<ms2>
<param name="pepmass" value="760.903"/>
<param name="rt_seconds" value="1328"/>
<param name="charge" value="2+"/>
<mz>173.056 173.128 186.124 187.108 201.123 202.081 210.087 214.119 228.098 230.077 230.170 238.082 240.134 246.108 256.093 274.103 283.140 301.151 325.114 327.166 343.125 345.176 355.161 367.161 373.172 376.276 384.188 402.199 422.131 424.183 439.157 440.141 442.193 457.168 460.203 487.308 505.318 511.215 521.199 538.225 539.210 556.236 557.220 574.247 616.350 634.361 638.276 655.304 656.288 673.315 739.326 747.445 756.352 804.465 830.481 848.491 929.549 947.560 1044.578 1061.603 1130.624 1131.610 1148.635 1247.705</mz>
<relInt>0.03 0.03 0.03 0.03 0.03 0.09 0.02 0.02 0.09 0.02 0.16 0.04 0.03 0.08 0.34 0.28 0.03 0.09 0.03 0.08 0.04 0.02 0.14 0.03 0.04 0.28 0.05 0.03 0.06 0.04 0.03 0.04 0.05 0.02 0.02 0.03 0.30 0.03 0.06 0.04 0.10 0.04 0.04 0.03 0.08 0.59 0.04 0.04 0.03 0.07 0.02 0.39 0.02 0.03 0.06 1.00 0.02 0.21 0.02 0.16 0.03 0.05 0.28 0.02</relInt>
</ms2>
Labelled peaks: 173.056 -> b2 | 173.128 -> TV-CO internal | 186.124 -> NV-CO internal | 187.108 -> VS internal | 201.123 -> TV internal | 202.081 -> SN internal | 214.119 -> NV internal | 230.170 -> whole tag | 246.108 -> a3 | 256.093 -> b3-H2O | 274.103 -> b3 | 283.140 -> VSN-H2O internal | 301.151 -> VSN internal | 345.176 -> a4 | 355.161 -> b4-H2O | 373.172 -> b4 | 376.276 -> y1 | 402.199 -> TVSN internal | 442.193 -> b5-H2O | 460.203 -> b5 | 487.308 -> y2-H2O | 505.318 -> y2 | 556.236 -> b6-H2O | 557.220 -> b6-NH3 | 574.247 -> b6 | 616.350 -> y3-H2O | 634.361 -> y3 | 655.304 -> b7-H2O | 656.288 -> b7-NH3 | 673.315 -> b7 | 747.445 -> y4 | 756.352 -> b8-H2O | 830.481 -> y5-H2O | 848.491 -> y5 | 929.549 -> y6-H2O | 947.560 -> y6 | 1044.578 -> y7-NH3 | 1061.603 -> y7 | 1130.624 -> y8-H2O | 1131.610 -> y8-NH3 | 1148.635 -> y8 | 1247.705 -> y9
Best hit: DGTVSNVTIEEK[+229.1629]
Estimated confidence: confident
PTMs: a TMT 6/10/11-plex tag on K12 | Protein match: TonB family protein (EU348_01930, A0A411DI79) | Position in protein: 226-237 | Residues the ladder does not order: D1-G2

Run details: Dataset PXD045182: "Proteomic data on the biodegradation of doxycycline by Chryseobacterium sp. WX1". Sample source (organism): Chryseobacterium sp. P567. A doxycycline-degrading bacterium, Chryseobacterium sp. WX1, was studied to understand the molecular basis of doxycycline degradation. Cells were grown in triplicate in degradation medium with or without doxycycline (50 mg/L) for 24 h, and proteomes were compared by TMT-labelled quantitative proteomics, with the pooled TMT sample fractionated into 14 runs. The sample: strain: WX1; material: cells; time: 24 h; medium: doxycycline degradation medium. Protein digestion was performed with trypsin. Measured on Orbitrap Exploris 480 (HCD).